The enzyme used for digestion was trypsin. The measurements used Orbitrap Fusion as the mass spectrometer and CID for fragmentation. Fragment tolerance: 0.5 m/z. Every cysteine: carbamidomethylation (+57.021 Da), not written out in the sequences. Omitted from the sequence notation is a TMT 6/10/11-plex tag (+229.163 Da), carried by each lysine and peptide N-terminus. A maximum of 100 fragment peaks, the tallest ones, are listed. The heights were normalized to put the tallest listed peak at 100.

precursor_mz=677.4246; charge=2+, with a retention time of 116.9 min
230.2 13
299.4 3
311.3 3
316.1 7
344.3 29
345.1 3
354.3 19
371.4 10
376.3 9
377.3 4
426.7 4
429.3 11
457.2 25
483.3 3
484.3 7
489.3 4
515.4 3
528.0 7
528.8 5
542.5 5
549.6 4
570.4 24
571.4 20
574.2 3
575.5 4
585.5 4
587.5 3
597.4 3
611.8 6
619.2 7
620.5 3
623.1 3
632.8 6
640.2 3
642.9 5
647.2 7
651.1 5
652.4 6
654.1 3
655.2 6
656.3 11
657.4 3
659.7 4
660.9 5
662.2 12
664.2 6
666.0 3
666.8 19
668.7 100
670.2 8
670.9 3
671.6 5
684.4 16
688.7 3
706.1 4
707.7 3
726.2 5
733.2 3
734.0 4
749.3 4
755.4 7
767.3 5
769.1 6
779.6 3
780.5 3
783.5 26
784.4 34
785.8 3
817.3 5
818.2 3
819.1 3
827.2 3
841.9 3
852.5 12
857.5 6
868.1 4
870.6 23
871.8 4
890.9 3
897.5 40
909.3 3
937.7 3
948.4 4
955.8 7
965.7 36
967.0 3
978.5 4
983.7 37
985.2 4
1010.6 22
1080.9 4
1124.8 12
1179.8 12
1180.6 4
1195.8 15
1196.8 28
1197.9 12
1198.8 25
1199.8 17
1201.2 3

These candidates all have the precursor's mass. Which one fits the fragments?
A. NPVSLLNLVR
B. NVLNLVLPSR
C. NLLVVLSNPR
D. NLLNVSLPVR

D fits best. The b and y ion matches total 5 for A, 7 for B, 7 for C and 16 for D.

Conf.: secure
Explained peaks:
316.1	a1
344.3	b1
354.3	y3-17
371.4	y3
429.3	a2
457.2	b2
484.3	y4
542.5	a3
570.4	b3
652.4	y6-18
668.7	parent-18^2
684.4	b4
783.5	b5
784.4	y7
852.5	b6-18
870.6	b6
897.5	y8
983.7	b7
1010.6	y9
1179.8	b9